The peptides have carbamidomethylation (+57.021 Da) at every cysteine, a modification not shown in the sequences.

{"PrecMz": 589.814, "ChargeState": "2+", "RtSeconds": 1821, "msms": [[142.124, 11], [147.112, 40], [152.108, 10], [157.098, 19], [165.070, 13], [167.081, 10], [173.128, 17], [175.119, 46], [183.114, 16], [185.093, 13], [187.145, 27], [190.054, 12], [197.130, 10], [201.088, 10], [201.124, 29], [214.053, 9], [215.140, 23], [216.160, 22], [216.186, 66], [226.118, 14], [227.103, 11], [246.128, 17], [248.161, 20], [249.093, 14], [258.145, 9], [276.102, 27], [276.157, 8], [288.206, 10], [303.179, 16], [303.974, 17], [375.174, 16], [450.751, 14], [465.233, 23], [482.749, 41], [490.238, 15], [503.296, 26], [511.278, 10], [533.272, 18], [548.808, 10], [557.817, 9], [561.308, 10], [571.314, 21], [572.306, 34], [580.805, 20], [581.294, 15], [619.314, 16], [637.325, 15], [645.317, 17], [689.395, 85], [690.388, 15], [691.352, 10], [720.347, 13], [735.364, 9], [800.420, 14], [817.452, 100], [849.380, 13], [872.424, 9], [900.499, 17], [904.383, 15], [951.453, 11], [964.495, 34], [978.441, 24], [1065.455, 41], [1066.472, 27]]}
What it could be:
  LTM(ox)QVSSLQR: 99%
Elemental formula: C48H87N15O17S | Theoretical neutral mass: 1177.6125 Da | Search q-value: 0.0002 | From protein: Protein DEK (DEK, A0AAA9TCH1) | Species: Bos taurus | Measured neutral mass: 1177.613 Da | Residues whose order the peaks leave open: V5-S6, S7-L8
Fragment matches: 175.119: y1, 303.179: y2, 503.296: y4, 689.395: y6, 817.452: y7, 964.495: y8, 482.749: y8(2+), 533.272: y9(2+), 215.140: b2, 490.238: b4, 800.420: y7-NH3, 900.499: y8-CH4SO, 450.751: y8-CH4SO(2+), 197.130: b2-H2O, 187.145: a2, 557.817: parent-CH4SO(2+), 580.805: parent-H2O(2+), 581.294: parent-NH3(2+), 375.174: int(M(ox)QV)

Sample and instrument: The specimen is from Bos taurus. Sample details: material: testes parenchyma. Protease for the digest: trypsin. MS instrument: Q Exactive | fragmentation: HCD.